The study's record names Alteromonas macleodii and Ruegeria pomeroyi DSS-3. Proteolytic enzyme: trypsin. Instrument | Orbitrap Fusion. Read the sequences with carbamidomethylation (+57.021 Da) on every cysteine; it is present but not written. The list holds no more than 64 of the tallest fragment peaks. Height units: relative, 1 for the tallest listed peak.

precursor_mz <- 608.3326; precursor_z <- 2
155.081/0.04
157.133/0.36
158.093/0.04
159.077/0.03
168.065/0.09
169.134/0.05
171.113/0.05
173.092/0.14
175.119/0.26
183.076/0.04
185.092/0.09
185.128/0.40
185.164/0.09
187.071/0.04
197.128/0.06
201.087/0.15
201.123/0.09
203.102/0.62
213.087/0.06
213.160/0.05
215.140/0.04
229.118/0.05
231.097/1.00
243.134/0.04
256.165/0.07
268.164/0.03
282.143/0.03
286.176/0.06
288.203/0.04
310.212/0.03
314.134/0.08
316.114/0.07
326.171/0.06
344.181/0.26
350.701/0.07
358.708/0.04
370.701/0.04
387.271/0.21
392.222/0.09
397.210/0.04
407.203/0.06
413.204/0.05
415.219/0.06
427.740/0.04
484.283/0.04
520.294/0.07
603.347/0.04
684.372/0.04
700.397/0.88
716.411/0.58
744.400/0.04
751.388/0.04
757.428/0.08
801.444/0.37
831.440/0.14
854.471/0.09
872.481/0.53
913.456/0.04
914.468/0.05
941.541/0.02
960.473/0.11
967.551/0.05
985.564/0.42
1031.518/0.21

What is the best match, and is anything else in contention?
TELATPTDVLR (confidence 0.99)

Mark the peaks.
175.119 y1, 288.203 y2, 387.271 y3, 603.347 y5, 700.397 y6, 350.701 y6 2+, 801.444 y7, 872.481 y8, 985.564 y9, 231.097 b2, 344.181 b3, 415.219 b4, 158.093 y1-NH3, 484.283 y4-H2O, 392.222 y7-H2O 2+, 854.471 y8-H2O, 427.740 y8-H2O 2+, 967.551 y9-H2O, 213.087 b2-H2O, 326.171 b3-H2O, 397.210 b4-H2O, 203.102 a2, 155.081 internal-AT-H2O, 157.133 internal-LA-CO, 173.092 internal-AT, 185.128 internal-LA, 185.164 internal-VL-CO, 213.160 internal-VL, 215.140 internal-EL-CO, 243.134 internal-EL, 268.164 internal-LAT-H2O, 286.176 internal-LAT, 314.134 internal-PTD, 413.204 internal-PTDV